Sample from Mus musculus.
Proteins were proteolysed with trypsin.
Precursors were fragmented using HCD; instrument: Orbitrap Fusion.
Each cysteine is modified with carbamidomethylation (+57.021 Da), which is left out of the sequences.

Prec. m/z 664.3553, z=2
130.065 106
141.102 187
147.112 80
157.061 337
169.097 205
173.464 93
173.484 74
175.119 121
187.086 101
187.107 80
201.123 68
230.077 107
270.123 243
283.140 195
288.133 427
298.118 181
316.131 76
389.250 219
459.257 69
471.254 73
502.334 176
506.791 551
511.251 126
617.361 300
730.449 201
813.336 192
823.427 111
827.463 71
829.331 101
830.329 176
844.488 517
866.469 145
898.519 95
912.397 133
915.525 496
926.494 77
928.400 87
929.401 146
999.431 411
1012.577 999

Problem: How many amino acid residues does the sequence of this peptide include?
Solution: It has 10 residues.

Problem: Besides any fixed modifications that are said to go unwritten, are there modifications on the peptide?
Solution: Yes. Mods: a diglycine remnant of ubiquitin on K9.

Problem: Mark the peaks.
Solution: 147.112: y_1, 389.250: y_2, 502.334: y_3, 617.361: y_4, 730.449: y_5, 844.488: y_6, 915.525: y_7, 1012.577: y_8, 506.791: y_8^2, 316.131: b_2, 827.463: y_6-NH3, 298.118: b_2-H2O, 288.133: a_2, 141.102: PA-CO internal, 169.097: PA internal, 283.140: PAN internal, 471.254: DLK(gg) internal, 511.251: PANLD internal

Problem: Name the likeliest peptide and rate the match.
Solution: EWPANLDLK(gg)K
Match confidence: 90%
Could also be: EWPANLDLKK(gg) [5%]
These differ only in where the modification sits.
Likely co-fragmented peptide: GGDVSVCEWYR, 2+, precursor 664.29. Ions: 175.119: y_1, 230.077: b_3, 813.336: y_5, 912.397: y_6, 999.431: y_7